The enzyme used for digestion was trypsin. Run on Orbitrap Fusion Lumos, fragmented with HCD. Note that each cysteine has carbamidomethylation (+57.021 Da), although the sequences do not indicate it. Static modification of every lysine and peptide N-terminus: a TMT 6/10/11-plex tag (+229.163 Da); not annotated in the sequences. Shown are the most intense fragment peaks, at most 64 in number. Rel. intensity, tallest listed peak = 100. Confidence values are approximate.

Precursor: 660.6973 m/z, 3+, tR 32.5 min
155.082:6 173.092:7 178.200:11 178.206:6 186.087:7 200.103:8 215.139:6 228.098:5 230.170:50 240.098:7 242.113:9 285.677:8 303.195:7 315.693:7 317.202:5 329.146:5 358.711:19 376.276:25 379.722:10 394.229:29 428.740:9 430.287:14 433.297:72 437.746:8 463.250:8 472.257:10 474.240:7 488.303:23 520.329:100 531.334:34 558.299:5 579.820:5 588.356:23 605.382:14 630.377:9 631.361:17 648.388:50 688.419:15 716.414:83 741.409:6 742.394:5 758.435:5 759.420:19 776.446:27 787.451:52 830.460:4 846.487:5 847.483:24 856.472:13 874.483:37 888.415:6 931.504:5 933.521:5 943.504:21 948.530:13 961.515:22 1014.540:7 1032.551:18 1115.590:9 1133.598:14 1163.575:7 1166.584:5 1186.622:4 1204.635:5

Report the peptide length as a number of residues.
16 residues in total.

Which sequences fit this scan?
#1 SLTGQASSATAQQSGK: 99%

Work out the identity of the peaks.
y1 = 376.28 | y2 = 433.30 | y3 = 520.33 | y4 = 648.39 | y5 = 776.45 | y6 = 847.48 | y7 = 948.53 | b1 = 317.20 | b2 = 430.29 | b3 = 531.33 | b4 = 588.36 | b5 = 716.41 | b6 = 787.45 | b7 = 874.48 | b8 = 961.52 | b9 = 1032.55 | b10 = 1133.60 | b11 = 1204.64 | y4-H2O = 630.38 | y4-NH3 = 631.36 | y4-H2O++ = 315.69 | y5-H2O = 758.44 | y5-NH3 = 759.42 | y5-H2O++ = 379.72 | y6-NH3 = 830.46 | y7-NH3 = 931.50 | b7-H2O = 856.47 | b8-H2O = 943.50 | b9-H2O = 1014.54 | b10-H2O = 1115.59 | b11-H2O = 1186.62 | a5 = 688.42 | a7 = 846.49 | a8 = 933.52 | internal AT-H2O = 155.08 | internal AT = 173.09 | internal GQ = 186.09 | internal QA = 200.10 | internal LT = 215.14 | whole tag = 230.17